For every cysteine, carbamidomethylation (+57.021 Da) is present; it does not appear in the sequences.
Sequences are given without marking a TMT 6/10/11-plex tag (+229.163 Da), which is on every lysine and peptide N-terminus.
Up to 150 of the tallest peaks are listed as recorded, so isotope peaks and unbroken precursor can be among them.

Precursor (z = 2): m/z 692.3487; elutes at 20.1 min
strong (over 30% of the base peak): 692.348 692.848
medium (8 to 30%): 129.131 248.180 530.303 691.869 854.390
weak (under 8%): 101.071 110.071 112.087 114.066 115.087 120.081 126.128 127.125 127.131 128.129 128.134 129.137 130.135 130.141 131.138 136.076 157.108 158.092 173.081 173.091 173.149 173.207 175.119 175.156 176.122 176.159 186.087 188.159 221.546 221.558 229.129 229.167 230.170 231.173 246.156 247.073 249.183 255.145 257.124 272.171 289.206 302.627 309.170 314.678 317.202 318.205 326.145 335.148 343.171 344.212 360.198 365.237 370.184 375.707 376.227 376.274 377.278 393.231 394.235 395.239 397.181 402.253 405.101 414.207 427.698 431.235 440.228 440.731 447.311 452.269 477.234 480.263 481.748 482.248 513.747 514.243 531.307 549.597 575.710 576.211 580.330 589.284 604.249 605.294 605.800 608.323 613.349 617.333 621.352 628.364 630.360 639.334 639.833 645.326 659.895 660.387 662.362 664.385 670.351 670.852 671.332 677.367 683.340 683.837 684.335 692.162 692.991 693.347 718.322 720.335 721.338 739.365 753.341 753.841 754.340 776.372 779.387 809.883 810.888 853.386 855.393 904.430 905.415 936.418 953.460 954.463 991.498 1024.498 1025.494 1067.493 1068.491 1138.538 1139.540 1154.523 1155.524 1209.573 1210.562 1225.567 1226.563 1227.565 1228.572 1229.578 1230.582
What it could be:
1. SYQMDVANAR - 0.99
Modifications: only the fixed ones
Theoretical neutral mass: 1382.6815 Da
Precursor error: +0.9 ppm
Explained intensity: 76%
Cleavages seen: 9 of 9
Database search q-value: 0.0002
Observed mass: 1382.683 Da
Order not fixed by the main ion series: none
Marked peaks: prec 2+ = 692.348; prec 2+ isotope = 692.848; y5 = 530.303; b5 = 854.390; tag reporter = 129.131; tag reporter = 128.134; tag reporter = 130.135; whole tag = 230.170; y1 = 175.119; tag reporter = 127.125; tag reporter = 126.128; tag reporter = 131.138; tag reporter = 130.141; b1 = 317.202; prec-NH3 2+ = 683.837; b5 isotope = 855.393; b3 = 608.323; prec-H2O 2+ = 683.340; y5 isotope = 531.307; b6 = 953.460; y2 = 246.156; b7 = 1024.498; y9 = 1067.493; y1-NH3 = 158.092; y3-NH3 = 343.171; b2 = 480.263; y2-NH3 = 229.129; b8 = 1138.538; y7 = 776.372; y8 = 904.430; y4 = 431.235; b4 = 739.365; AN internal = 186.087; prec-NH3 2+ isotope = 684.335; a2 = 452.269; b9 = 1209.573; immonium R-NH3 = 112.087; b8 isotope = 1139.540; a1 = 289.206; y3 = 360.198; whole tag isotope = 231.173; immonium Y = 136.076; y6 = 645.326; tag reporter = 127.131; b7 isotope = 1025.494; y1-H2O = 157.108; b6 isotope = 954.463; y9 isotope = 1068.491; immonium Q = 101.071; prec 2+ 2nd isotope = 693.347; tag reporter = 129.137; MD internal = 247.073; b1 isotope = 318.205; y4-NH3 = 414.207; y1 isotope = 176.122; a3 = 580.330; tag reporter = 128.129; ANA internal = 257.124

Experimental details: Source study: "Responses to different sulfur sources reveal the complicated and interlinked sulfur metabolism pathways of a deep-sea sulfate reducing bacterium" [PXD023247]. The analysed material came from Oceanidesulfovibrio marinus. Recorded for this sample: run type: fraction series; strain: CS1; material: cells. Digest: trypsin. Fragment spectra were generated by HCD and measured on Q Exactive Plus.